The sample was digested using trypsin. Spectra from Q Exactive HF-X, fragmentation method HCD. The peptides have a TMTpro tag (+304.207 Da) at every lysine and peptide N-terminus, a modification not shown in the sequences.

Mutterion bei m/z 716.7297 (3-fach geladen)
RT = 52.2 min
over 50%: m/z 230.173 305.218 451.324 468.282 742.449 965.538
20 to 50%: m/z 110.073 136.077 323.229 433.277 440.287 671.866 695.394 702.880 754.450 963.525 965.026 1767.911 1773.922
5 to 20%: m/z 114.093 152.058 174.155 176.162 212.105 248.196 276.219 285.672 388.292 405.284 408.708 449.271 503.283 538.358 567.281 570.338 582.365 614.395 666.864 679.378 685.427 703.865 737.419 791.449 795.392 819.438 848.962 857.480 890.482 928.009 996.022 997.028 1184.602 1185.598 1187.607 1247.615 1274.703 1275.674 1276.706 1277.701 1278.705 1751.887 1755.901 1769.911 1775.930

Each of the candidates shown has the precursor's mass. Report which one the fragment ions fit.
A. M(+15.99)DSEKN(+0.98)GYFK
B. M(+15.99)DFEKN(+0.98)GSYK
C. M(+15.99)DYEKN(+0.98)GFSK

Best fit: C

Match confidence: firm, 99%
Fragment annotation:
mz,ion
136.077,imm(Y)
305.218,intact tag
451.324,y1
503.283,b2-CH4SO
538.358,y2
567.281,b2
685.427,y3
695.394,precursor-CH4SO 3+
703.865,b6 2+
742.449,y4
791.449,y8 2+
795.392,b4-CH4SO
848.962,y9 2+
857.480,y5